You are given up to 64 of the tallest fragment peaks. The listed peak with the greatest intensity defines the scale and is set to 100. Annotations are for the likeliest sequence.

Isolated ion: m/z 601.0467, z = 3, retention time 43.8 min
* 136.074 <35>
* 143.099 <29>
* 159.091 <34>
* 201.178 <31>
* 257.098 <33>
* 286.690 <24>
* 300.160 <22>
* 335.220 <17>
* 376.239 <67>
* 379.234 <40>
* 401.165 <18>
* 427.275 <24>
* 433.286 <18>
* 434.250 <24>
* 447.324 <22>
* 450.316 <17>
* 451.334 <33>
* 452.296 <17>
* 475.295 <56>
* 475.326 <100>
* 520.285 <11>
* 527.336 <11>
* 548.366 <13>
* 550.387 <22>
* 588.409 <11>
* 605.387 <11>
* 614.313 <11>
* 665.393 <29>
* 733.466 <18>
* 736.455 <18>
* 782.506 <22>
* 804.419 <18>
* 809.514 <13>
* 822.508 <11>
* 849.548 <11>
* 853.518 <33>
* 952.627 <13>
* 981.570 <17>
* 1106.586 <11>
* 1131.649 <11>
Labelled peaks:
* 300.160 = internal IAD
* 376.239 = b1
* 379.234 = internal PPIA
* 447.324 = a2
* 451.334 = y1
* 475.326 = b2
* 550.387 = y2
* 665.393 = y3
* 736.455 = y4
* 782.506 = b5
* 849.548 = y5
* 853.518 = b6
* 952.627 = b7
Peptide candidates:
- [iTRAQ8plex]-AVPPIAVIADVK[iTRAQ8plex], secure, 99%
Modifications: an iTRAQ 8-plex tag on the N-terminus and an iTRAQ 8-plex tag on K12
Calculated mass: 1800.1334 Da
Precursor mass error: -8.4 ppm
Bonds covered: 9 of 11
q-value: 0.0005
From protein: Glycerol-1-phosphate dehydrogenase [NAD(P)+] (egsA, A0A097QWH7)
Location: 144-155

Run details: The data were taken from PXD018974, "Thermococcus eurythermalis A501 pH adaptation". Sample organism: Thermococcus eurythermalis. Conditions of this sample: strain: A501; material: cells; medium: Thermococcales rich medium; time: mid-exponential phase; mixed conditions: pH 4, pH 7 (control), pH 9; genome: CP008887-CP008888. The proteins underwent trypsin digestion. Source instrument: TripleTOF 5600.